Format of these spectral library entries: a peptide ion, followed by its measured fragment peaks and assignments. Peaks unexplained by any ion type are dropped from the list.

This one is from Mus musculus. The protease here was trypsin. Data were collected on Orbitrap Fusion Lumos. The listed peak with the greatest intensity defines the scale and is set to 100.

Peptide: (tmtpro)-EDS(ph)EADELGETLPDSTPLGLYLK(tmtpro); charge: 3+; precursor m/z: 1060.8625
136.075	21	immonium Y
183.149	18	int(LP-CO)
187.071	16	int(AD)
211.144	13	int(LP)
213.087	16	int(PD)
245.077	18	int(DE)
268.166	13	int(PLG)
305.214	37	tag ion
434.257	15	b1
451.320	100	y1
549.284	15	b2
564.404	54	y2
727.468	39	y3
747.348	17	b4-H3PO4
840.551	21	y4
897.571	33	y5
933.410	26	b6-H3PO4
1031.388	23	b6
1107.708	50	y7
1160.430	50	b7
1175.537	18	b8-H3PO4
Match confidence: almost certain